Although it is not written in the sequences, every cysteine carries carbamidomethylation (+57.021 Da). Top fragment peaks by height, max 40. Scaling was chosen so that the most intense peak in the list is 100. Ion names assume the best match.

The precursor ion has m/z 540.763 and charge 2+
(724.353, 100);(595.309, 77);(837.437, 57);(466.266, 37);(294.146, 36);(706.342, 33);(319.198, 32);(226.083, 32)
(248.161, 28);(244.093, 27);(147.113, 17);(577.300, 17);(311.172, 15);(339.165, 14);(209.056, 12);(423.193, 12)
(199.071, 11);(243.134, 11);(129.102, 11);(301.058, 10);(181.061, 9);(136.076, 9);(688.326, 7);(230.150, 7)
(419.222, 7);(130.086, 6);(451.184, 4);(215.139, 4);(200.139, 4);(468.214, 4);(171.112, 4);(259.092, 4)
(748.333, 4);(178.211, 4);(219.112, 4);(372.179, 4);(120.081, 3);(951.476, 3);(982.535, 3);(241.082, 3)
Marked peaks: 147.113 [y1+], 248.161 [y2+], 319.198 [y3+], 466.266 [y4+], 595.309 [y5+], 724.353 [y6+], 837.437 [y7+], 419.222 [y7++], 951.476 [y8+], 244.093 [b2+], 129.102 [y1-H2O+], 130.086 [y1-NH3+], 230.150 [y2-H2O+], 577.300 [y5-H2O+], 706.342 [y6-H2O+], 226.083 [b2-H2O+], 339.165 [b3-H2O+], 468.214 [b4-H2O+], 215.139 [internal LE-CO], 219.112 [internal FA], 241.082 [internal EE-H2O], 243.134 [internal LE], 259.092 [internal EE], 372.179 [internal LEE], 120.081 [immonium F]
Rank 1: ENLEEFATK [near certain, 99%]
Calculated monoisotopic mass: 1079.5135 Da
Share of listed intensity explained: 79%
Precursor neutral mass: 1079.511 Da

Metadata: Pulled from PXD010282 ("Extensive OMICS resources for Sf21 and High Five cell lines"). Organisms in this study: Spodoptera frugiperda and Trichoplusia ni. Recorded for this sample: strain: High Five; material: cells; extract: tryptic peptides, high pH reversed-phase prefractionated; method: MaxQuant Andromeda peak list, HCD FTMS. The digest was prepared with trypsin. Where isotope peaks gave a fragment's charge, it was converted to its singly charged m/z.